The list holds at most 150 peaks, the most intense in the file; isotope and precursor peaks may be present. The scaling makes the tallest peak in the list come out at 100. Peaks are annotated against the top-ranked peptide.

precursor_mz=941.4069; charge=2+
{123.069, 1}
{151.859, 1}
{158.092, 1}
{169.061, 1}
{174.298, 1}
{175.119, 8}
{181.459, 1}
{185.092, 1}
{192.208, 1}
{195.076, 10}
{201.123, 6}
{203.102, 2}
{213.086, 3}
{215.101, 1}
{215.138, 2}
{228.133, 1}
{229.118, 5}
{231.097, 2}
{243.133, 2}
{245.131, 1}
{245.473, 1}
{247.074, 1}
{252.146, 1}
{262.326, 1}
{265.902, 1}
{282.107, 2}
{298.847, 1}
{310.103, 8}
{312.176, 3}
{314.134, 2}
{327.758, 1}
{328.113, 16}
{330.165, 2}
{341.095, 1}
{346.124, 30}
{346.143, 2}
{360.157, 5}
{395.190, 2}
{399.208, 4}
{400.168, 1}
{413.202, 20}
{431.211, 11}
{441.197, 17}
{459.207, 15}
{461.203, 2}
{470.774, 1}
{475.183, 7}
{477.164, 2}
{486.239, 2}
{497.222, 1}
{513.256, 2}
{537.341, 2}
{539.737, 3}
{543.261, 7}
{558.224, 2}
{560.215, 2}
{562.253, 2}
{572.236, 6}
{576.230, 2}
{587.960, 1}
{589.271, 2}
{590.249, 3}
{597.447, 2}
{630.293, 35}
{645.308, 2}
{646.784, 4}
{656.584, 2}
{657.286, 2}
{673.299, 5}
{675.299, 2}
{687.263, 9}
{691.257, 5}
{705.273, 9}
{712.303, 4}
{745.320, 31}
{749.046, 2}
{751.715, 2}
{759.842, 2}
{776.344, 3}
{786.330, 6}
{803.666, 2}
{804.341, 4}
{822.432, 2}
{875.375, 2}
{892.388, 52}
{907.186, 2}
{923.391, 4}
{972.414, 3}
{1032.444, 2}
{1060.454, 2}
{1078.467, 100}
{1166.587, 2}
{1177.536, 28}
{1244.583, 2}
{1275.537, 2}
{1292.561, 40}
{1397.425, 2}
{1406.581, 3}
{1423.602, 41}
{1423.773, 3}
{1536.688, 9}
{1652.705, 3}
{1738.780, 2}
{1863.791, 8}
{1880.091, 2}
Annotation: 158.092: y1-NH3 | 175.119: y1 | 201.123: internal DI-CO | 203.102: a2 | 213.086: b2-H2O | 215.101: internal DV | 229.118: internal DI | 231.097: b2 | 245.131: internal IM | 247.074: internal MD | 312.176: y2 | 328.113: b3-H2O | 330.165: internal TDI | 346.124: b3 | 346.143: internal MDV | 360.157: internal DIM | 399.208: y3 | 431.211: a4 | 441.197: b4-H2O | 459.207: b4 | 461.203: internal TDIM | 475.183: internal DIMD | 486.239: y4 | 539.737: y9++ | 543.261: y5 | 562.253: a5 | 572.236: b5-H2O | 589.271: y10++ | 590.249: b5 | 630.293: y6 | 646.784: y11++ | 687.263: b6-H2O | 705.273: b6 | 712.303: y12++ | 745.320: y7 | 759.842: y13-H2O++ | 776.344: a7 | 786.330: b7-H2O | 804.341: b7 | 892.388: y8 | 972.414: b8-H2O | 1060.454: y9-H2O | 1078.467: y9 | 1177.536: y10 | 1275.537: y11-NH3 | 1292.561: y11 | 1406.581: y12-NH3 | 1423.602: y12 | 1536.688: y13
Possible sequences:
1. ETDIMDVWFDSGSSHR	confident
Monoisotopic mass: 1880.7999 Da
Mass error: -0.4 ppm
Cleavages seen: 14 of 15
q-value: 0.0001
Neutral mass: 1880.799 Da
Order not shown by the fragments: E1-T2

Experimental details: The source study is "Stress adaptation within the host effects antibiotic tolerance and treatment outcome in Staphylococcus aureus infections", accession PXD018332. The sample analysed here came from Staphylococcus aureus. Experimental condition: extract: insoluble protein fraction, trypsin digest. The proteins had been digested by trypsin. The data come from Q Exactive.